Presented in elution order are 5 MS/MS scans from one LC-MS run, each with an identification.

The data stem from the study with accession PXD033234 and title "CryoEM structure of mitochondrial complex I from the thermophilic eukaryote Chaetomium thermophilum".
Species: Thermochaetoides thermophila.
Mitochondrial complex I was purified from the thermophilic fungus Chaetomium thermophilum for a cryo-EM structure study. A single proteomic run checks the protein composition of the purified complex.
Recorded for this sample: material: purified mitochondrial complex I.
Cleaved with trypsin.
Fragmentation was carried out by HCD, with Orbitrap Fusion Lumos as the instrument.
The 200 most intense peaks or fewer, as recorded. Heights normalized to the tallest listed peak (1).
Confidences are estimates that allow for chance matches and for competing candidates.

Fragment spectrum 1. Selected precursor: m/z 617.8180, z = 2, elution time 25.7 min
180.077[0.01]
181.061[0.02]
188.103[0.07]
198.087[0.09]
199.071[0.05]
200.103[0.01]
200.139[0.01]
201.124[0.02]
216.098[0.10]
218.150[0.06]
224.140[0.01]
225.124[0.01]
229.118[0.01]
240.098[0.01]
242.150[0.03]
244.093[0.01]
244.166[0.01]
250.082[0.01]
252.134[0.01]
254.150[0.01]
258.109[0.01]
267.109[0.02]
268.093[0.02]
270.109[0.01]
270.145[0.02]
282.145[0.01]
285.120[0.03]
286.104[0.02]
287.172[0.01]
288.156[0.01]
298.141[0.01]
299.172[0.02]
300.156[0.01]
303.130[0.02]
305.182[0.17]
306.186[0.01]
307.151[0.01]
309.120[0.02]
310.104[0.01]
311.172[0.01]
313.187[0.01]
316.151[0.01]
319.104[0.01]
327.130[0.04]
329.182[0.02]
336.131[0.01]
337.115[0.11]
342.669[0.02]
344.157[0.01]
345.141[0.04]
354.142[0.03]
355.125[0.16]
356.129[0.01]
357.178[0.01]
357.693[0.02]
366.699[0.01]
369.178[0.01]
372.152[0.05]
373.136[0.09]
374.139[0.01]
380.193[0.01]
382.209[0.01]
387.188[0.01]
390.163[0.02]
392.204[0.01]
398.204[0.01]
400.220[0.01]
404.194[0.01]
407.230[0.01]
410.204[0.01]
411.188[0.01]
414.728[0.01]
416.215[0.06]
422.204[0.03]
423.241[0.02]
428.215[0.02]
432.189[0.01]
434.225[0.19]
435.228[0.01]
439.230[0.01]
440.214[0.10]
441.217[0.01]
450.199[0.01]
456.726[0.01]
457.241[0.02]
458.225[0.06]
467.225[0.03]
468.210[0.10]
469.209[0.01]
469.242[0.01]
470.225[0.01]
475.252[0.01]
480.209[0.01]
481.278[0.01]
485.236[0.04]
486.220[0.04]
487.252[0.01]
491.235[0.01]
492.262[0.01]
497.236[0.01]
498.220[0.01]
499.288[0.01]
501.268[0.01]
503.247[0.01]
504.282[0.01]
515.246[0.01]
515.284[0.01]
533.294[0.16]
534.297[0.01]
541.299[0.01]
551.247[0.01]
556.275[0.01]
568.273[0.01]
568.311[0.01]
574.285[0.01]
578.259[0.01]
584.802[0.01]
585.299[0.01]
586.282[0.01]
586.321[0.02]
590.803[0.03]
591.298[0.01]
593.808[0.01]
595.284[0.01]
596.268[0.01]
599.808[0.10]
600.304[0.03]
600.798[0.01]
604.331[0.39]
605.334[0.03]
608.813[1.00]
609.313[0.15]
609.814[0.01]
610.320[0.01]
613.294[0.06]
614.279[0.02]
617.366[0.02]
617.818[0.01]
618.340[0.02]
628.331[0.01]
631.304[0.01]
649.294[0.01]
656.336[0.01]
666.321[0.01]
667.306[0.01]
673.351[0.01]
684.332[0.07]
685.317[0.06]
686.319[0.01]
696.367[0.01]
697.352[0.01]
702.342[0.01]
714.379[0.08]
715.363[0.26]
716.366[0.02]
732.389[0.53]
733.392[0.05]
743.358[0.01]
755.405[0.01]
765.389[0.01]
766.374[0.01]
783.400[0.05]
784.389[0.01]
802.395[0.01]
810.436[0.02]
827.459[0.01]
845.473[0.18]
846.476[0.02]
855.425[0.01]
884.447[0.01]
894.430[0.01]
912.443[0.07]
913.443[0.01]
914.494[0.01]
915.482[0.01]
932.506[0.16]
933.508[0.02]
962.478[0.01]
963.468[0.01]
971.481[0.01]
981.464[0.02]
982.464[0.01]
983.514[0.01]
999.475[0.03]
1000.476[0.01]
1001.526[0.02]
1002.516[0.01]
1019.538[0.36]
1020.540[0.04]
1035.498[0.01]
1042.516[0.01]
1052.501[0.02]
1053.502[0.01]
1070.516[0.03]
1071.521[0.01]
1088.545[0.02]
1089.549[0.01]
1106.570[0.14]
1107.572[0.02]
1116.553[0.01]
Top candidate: QSSSIQAVESAK
Conf.: 0.99
Chemical formula: C50H87N15O21
Monoisotopic mass: 1233.6201 Da
Mass error: +1.1 ppm
Matched intensity: 77%
Identified fragments: 188.10 (a2), 198.09 (b2-H2O), 199.07 (b2-NH3), 200.10 (QA internal), 200.14 (y2-H2O), 201.12 (y2-NH3), 216.10 (b2), 218.15 (y2), 229.12 (VE internal), 242.15 (IQ internal), 282.15 (AVE-H2O internal), 285.12 (b3-H2O), 286.10 (b3-NH3), 287.17 (y3-H2O), 288.16 (y3-NH3), 298.14 (VES-H2O internal), 299.17 (QAV internal), 300.16 (AVE internal), 303.13 (b3), 305.18 (y3), 306.19 (y3 13C), 311.17 (SIQ-H2O internal), 313.19 (IQA internal), 316.15 (VES internal), 329.18 (SIQ internal), 357.69 (y7-H2O^2), 366.70 (y7^2), 372.15 (b4-H2O), 373.14 (b4-NH3), 374.14 (b4-NH3 13C), 387.19 (AVES internal), 390.16 (b4), 400.22 (SIQA internal), 414.73 (y8-NH3^2), 416.22 (y4-H2O), 423.24 (y8^2), 428.22 (QAVE internal), 434.23 (y4), 435.23 (y4 13C), 475.25 (a5), 485.24 (b5-H2O), 486.22 (b5-NH3), 501.27 (y10-H2O^2), 503.25 (b5), 515.28 (y5-H2O), 533.29 (y5), 534.30 (y5 13C), 586.32 (y6-H2O), 604.33 (y6), 605.33 (y6 13C), 608.81 (parent-H2O^2), 609.31 (parent-H2O^2 13C), 609.81 (parent-H2O^2 13C2), 610.32 (parent-H2O^2 13C3), 613.29 (b6-H2O), 614.28 (b6-NH3), 617.82 (parent^2), 631.30 (b6), 684.33 (b7-H2O), 685.32 (b7-NH3), 686.32 (b7-NH3 13C), 702.34 (b7), 714.38 (y7-H2O), 715.36 (y7-NH3), 716.37 (y7-NH3 13C), 732.39 (y7), 733.39 (y7 13C), 783.40 (b8-H2O), 784.39 (b8-NH3), 827.46 (y8-H2O), 845.47 (y8), 846.48 (y8 13C), 912.44 (b9-H2O), 913.44 (b9-H2O 13C), 914.49 (y9-H2O), 915.48 (y9-NH3), 932.51 (y9), 933.51 (y9 13C), 999.48 (b10-H2O), 1000.48 (b10-H2O 13C), 1001.53 (y10-H2O), 1002.52 (y10-NH3), 1019.54 (y10), 1020.54 (y10 13C), 1070.52 (b11-H2O), 1071.52 (b11-H2O 13C), 1106.57 (y11), 1107.57 (y11 13C)

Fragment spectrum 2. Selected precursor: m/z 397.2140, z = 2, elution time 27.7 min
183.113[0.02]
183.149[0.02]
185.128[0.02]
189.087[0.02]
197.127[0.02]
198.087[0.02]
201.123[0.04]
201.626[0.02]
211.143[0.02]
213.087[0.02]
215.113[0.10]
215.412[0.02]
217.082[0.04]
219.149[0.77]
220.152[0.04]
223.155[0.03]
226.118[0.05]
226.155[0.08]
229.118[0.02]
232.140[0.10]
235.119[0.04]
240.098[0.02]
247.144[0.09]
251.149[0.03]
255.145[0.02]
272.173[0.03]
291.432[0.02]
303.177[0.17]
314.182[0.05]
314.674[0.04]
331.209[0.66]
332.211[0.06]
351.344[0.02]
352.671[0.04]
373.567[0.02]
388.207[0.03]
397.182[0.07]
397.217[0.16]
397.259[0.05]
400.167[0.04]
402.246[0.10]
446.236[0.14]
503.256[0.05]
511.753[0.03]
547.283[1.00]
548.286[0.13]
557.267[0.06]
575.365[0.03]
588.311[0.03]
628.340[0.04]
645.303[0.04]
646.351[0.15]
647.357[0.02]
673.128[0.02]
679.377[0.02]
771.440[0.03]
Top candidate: FVTDVGR
Conf.: 0.99
Chemical formula: C35H56N10O11
Monoisotopic mass: 792.4130 Da
Mass error: +0.6 ppm
Matched intensity: 71%
Identified fragments: 183.11 (VT-H2O internal), 189.09 (TD-CO internal), 201.12 (VT internal), 215.11 (y2-NH3), 217.08 (TD internal), 219.15 (a2), 220.15 (a2 13C), 232.14 (y2), 247.14 (b2), 314.18 (y3-NH3), 314.67 (y6-H2O^2), 331.21 (y3), 332.21 (y3 13C), 388.21 (parent-H2O^2), 446.24 (y4), 547.28 (y5), 548.29 (y5 13C), 628.34 (y6-H2O), 646.35 (y6), 647.36 (y6 13C)

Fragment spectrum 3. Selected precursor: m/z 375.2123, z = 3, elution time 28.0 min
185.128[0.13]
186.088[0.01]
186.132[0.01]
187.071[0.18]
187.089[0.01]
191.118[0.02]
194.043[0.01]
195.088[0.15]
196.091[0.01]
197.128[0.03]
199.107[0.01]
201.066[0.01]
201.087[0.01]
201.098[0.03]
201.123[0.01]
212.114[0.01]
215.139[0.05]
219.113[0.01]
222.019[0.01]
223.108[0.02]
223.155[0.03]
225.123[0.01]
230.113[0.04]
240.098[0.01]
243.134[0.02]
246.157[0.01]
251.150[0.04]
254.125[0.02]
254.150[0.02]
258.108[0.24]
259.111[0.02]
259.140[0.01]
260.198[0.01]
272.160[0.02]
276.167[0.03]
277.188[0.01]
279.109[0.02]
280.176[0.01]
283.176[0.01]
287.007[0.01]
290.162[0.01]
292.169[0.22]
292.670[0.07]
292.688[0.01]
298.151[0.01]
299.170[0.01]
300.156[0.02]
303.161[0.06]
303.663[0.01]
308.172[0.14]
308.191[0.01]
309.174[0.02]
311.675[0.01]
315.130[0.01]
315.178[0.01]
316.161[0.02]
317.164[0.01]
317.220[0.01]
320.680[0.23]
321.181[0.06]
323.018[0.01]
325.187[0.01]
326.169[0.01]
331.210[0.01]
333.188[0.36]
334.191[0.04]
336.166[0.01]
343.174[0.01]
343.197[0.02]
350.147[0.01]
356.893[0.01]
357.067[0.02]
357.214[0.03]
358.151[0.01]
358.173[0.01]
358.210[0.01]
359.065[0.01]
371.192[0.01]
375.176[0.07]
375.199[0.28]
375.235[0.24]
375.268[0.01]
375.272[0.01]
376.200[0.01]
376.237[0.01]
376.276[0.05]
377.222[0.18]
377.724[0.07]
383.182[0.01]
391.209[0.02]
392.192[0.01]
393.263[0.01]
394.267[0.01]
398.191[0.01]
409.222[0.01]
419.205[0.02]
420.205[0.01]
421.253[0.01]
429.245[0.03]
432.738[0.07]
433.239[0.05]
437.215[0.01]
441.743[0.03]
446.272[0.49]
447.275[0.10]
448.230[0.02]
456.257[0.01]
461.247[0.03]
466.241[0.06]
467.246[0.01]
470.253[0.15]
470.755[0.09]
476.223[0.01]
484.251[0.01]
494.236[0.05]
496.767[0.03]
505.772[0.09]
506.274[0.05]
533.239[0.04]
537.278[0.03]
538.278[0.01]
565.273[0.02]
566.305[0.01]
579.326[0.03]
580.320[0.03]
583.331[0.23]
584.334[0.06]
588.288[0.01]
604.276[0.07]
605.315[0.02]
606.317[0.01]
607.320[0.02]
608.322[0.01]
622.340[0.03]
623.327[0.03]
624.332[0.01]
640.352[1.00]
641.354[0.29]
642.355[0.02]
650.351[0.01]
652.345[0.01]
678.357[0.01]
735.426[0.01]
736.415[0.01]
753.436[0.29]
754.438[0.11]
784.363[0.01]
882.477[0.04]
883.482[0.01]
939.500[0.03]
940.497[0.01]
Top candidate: LAGEIGHLGTR
Conf.: 0.99
Chemical formula: C48H82N16O15
Monoisotopic mass: 1122.6146 Da
Mass error: +0.5 ppm
Matched intensity: 76%
Identified fragments: 185.13 (b2), 186.13 (b2 13C), 187.07 (GE internal), 195.09 (GH internal), 196.09 (GH internal 13C), 215.14 (EI-CO internal), 223.16 (HL-CO internal), 225.12 (EI-H2O internal), 240.10 (AGE-H2O internal), 243.13 (EI internal), 251.15 (HL internal), 254.15 (LGT-H2O internal), 258.11 (AGE internal), 259.11 (AGE internal 13C), 259.14 (y2-NH3), 272.16 (LGT internal), 276.17 (y2), 292.17 (y5^2), 292.67 (y5^2 13C), 300.16 (GEI internal), 308.17 (IGH internal), 309.17 (IGH internal 13C), 311.68 (y6-H2O^2), 315.18 (y3-H2O), 316.16 (y3-NH3), 317.16 (y3-NH3 13C), 320.68 (y6^2), 321.18 (y6^2 13C), 333.19 (y3), 334.19 (y3 13C), 343.20 (a4), 371.19 (b4), 377.22 (y7^2), 377.72 (y7^2 13C), 409.22 (HLGT internal), 421.25 (IGHL internal), 429.25 (y4-NH3), 432.74 (y8-H2O^2), 433.24 (y8-H2O^2 13C), 437.22 (EIGH internal), 441.74 (y8^2), 446.27 (y4), 447.28 (y4 13C), 461.25 (y9-H2O^2), 470.25 (y9^2), 470.76 (y9^2 13C), 496.77 (y10-H2O^2), 505.77 (y10^2), 506.27 (y10^2 13C), 566.31 (y5-NH3), 583.33 (y5), 584.33 (y5 13C), 622.34 (y6-H2O), 623.33 (y6-NH3), 624.33 (y6-NH3 13C), 640.35 (y6), 641.35 (y6 13C), 642.36 (y6 13C2), 678.36 (b7), 735.43 (y7-H2O), 736.42 (y7-NH3), 753.44 (y7), 754.44 (y7 13C), 882.48 (y8), 883.48 (y8 13C), 939.50 (y9), 940.50 (y9 13C)

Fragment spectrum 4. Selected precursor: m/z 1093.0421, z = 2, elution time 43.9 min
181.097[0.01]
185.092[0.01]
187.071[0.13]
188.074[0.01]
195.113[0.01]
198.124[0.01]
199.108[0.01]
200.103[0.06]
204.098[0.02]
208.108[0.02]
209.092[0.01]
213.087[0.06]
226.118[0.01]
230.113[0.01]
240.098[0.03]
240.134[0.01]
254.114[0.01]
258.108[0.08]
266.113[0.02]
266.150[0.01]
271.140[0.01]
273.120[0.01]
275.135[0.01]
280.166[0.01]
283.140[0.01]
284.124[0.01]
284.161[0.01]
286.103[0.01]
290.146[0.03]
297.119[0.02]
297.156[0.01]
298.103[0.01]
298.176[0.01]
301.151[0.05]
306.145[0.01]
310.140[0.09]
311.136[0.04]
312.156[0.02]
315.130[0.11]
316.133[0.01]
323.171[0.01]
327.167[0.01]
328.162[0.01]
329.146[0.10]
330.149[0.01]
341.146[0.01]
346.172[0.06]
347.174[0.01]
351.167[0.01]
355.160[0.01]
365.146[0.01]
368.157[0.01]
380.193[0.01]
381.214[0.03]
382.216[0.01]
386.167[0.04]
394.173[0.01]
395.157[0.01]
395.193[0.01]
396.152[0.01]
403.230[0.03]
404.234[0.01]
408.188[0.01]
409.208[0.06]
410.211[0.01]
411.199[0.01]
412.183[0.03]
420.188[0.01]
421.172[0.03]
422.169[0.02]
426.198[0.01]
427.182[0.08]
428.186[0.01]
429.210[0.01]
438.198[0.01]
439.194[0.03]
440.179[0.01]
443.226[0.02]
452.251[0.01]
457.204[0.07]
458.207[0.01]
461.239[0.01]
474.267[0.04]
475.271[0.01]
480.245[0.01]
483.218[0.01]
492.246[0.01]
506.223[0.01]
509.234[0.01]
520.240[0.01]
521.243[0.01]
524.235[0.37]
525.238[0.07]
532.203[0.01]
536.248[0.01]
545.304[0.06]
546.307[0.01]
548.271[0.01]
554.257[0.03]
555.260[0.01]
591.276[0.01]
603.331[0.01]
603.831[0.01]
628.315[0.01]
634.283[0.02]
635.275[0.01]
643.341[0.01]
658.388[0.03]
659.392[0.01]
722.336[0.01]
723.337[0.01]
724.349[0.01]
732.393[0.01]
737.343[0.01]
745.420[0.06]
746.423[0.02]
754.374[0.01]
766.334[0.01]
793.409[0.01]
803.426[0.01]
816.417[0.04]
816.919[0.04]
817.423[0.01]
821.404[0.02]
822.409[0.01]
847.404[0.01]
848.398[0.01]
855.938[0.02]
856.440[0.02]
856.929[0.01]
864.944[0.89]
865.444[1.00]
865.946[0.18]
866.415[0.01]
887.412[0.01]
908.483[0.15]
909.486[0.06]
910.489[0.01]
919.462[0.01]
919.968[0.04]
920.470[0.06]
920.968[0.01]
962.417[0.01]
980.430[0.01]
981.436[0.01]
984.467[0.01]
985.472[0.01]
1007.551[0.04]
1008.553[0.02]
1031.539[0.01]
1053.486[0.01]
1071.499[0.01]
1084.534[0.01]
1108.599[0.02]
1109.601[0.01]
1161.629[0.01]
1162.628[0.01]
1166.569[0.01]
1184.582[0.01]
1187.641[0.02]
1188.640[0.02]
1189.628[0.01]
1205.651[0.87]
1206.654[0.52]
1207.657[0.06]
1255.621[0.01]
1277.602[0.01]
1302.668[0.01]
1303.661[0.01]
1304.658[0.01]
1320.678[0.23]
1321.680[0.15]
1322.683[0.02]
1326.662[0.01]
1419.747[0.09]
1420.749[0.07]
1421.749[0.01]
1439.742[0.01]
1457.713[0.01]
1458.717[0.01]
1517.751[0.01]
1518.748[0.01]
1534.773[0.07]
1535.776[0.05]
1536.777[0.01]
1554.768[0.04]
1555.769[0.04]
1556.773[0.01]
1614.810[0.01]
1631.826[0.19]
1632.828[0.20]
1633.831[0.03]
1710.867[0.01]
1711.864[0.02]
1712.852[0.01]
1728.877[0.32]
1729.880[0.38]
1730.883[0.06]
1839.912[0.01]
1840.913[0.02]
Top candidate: AAGEQPPDVDPTVYSLAAIDR
Conf.: 0.99
Chemical formula: C95H149N25O34
Monoisotopic mass: 2184.0699 Da
Mass error: -0.1 ppm
Matched intensity: 90%
Identified fragments: 181.10 (PT-H2O internal), 185.09 (PD-CO internal), 187.07 (GE internal), 188.07 (GE internal 13C), 195.11 (PP internal), 198.12 (QP-CO internal), 199.11 (PT internal), 200.10 (b3), 213.09 (PD internal), 226.12 (QP internal), 230.11 (EQ-CO internal), 240.10 (EQ-H2O internal), 258.11 (EQ internal), 273.12 (y2-NH3), 280.17 (PTV-H2O internal), 290.15 (y2), 297.12 (GEQ-H2O internal), 298.18 (PTV internal), 301.15 (a4), 310.14 (PPD internal), 311.14 (b4-H2O), 312.16 (PDV internal), 315.13 (GEQ internal), 316.13 (GEQ internal 13C), 323.17 (QPP internal), 329.15 (b4), 330.15 (b4 13C), 355.16 (EQP internal), 386.17 (AGEQ internal), 403.23 (y3), 404.23 (y3 13C), 409.21 (PPDV internal), 410.21 (PPDV internal 13C), 412.18 (GEQP internal), 427.18 (PDVD internal), 428.19 (PDVD internal 13C), 429.21 (a5), 438.20 (QPPD internal), 439.19 (b5-H2O), 440.18 (b5-NH3), 457.20 (b5), 458.21 (b5 13C), 461.24 (PTVY internal), 474.27 (y4), 475.27 (y4 13C), 524.24 (PPDVD internal), 525.24 (PPDVD internal 13C), 536.25 (b6-H2O), 545.30 (y5), 546.31 (y5 13C), 548.27 (PTVYS internal), 554.26 (b6), 555.26 (b6 13C), 603.33 (y11^2), 603.83 (y11^2 13C), 634.28 (b7-NH3), 658.39 (y6), 659.39 (y6 13C), 745.42 (y7), 746.42 (y7 13C), 766.33 (b8), 816.42 (y15^2), 816.92 (y15^2 13C), 817.42 (y15^2 13C2), 855.94 (y16-H2O^2), 856.44 (y16-H2O^2 13C), 864.94 (y16^2), 865.44 (y16^2 13C), 865.95 (y16^2 13C2), 908.48 (y8), 909.49 (y8 13C), 910.49 (y8 13C2), 919.97 (y17-H2O^2), 920.47 (y17-H2O^2 13C), 920.97 (y17-H2O^2 13C2), 962.42 (b10-H2O), 980.43 (b10), 981.44 (b10 13C), 1007.55 (y9), 1008.55 (y9 13C), 1084.53 (parent-NH3^2), 1108.60 (y10), 1109.60 (y10 13C), 1187.64 (y11-H2O), 1188.64 (y11-H2O 13C), 1205.65 (y11), 1206.65 (y11 13C), 1207.66 (y11 13C2), 1277.60 (b13), 1302.67 (y12-H2O), 1303.66 (y12-NH3), 1304.66 (y12-NH3 13C), 1320.68 (y12), 1321.68 (y12 13C), 1322.68 (y12 13C2), 1419.75 (y13), 1420.75 (y13 13C), 1421.75 (y13 13C2), 1517.75 (y14-NH3), 1518.75 (y14-NH3 13C), 1534.77 (y14), 1535.78 (y14 13C), 1536.78 (y14 13C2), 1614.81 (y15-NH3), 1631.83 (y15), 1632.83 (y15 13C), 1633.83 (y15 13C2), 1710.87 (y16-H2O), 1711.86 (y16-NH3), 1728.88 (y16), 1729.88 (y16 13C), 1730.88 (y16 13C2), 1839.91 (y17-NH3), 1840.91 (y17-NH3 13C)

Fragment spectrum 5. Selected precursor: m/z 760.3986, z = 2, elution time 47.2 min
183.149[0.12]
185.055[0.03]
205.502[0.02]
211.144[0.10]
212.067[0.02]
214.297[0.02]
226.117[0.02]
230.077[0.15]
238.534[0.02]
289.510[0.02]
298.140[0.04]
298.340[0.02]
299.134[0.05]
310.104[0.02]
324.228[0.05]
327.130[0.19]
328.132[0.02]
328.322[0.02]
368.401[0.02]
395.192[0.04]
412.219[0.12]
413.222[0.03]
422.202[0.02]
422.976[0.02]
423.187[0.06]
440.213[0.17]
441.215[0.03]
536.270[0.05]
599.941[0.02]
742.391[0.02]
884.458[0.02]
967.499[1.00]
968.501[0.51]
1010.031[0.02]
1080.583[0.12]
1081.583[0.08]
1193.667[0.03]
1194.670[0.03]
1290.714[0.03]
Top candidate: DNPLLPQSGYLFR
Conf.: 0.90
Chemical formula: C70H106N18O20
Monoisotopic mass: 1518.7831 Da
Mass error: -0.3 ppm
Matched intensity: 91%
Identified fragments: 183.15 (PL-CO internal), 211.14 (PL internal), 212.07 (b2-H2O), 226.12 (PQ internal), 230.08 (b2), 299.13 (a3), 310.10 (b3-NH3), 324.23 (PLL internal), 327.13 (b3), 328.13 (b3 13C), 412.22 (a4), 413.22 (a4 13C), 422.20 (b4-H2O), 423.19 (b4-NH3), 440.21 (b4), 441.22 (b4 13C), 536.27 (b5-NH3), 742.39 (y6), 967.50 (y8), 968.50 (y8 13C), 1080.58 (y9), 1081.58 (y9 13C), 1193.67 (y10), 1194.67 (y10 13C), 1290.71 (y11)